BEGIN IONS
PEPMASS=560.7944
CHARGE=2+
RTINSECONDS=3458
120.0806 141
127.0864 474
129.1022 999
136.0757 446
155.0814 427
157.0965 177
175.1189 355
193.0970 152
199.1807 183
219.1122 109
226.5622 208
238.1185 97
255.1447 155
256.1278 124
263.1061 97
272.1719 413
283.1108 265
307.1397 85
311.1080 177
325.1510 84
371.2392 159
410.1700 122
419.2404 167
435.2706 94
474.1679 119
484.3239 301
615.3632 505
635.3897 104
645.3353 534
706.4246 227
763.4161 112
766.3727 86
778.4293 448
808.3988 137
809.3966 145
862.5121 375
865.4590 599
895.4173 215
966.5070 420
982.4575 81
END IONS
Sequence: GPTSYMLVPR (99%)
Monoisotopic mass: 1119.5747 Da | Protein: DUF4382 domain-containing protein (CBS1_02025, A0ABX5QQ84) | Location: 190-199 | Organism: Fervidobacterium changbaicum | Observed mass: 1119.574 Da | Peptide ends: one end was not made by the enzyme
Fragment annotation:
- a2, 127.0864
- Imm-Y, 136.0757
- b2, 155.0814
- y1, 175.1189
- b3-H2O, 238.1185
- y2-NH3, 255.1447
- b3, 256.1278
- y2, 272.1719
- b4-H2O, 325.1510
- y3, 371.2392
- y4, 484.3239
- y5, 615.3632
- y6, 778.4293
- y7, 865.4590
- y8, 966.5070

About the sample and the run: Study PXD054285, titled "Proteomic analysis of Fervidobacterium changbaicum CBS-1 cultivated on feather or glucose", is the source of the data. The sample material stems from Fervidobacterium changbaicum. Recorded for this sample: strain: CBS-1; genome: CP026721. Protein digestion was performed with trypsin. The mass spectrometer used for acquisition was Orbitrap Exploris 480.